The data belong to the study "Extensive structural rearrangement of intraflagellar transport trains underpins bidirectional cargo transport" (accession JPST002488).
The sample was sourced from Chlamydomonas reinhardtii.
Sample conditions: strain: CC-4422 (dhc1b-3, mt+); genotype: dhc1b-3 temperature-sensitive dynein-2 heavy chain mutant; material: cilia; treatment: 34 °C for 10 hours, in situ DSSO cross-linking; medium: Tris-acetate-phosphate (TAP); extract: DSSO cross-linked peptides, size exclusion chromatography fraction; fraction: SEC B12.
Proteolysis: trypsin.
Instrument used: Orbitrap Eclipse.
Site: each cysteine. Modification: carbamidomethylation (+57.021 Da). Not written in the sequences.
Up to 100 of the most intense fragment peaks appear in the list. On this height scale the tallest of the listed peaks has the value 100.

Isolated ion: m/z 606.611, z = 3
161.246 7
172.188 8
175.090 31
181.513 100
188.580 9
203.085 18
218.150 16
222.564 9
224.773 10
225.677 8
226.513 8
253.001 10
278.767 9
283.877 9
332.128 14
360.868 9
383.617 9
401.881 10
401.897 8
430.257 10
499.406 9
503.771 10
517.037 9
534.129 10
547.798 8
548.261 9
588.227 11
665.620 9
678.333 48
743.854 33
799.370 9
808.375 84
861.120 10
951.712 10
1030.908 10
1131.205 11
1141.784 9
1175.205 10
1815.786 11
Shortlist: {"AMEMFSDLRQFDEAK": 0.90}
Intensity explained: 42%
Bonds covered: 5 of 14
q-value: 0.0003
Protein's organism: Chlamydomonas reinhardtii
Order not shown by the fragments: A1-M2, F5-D7, L8-E13, A14-K15
Identified fragments:
y2	218.150
y8++	503.771
y11++	678.333
y12++	743.854
y13++	808.375
b2	203.085
b3	332.128
y13-H2O++	799.370
a2	175.090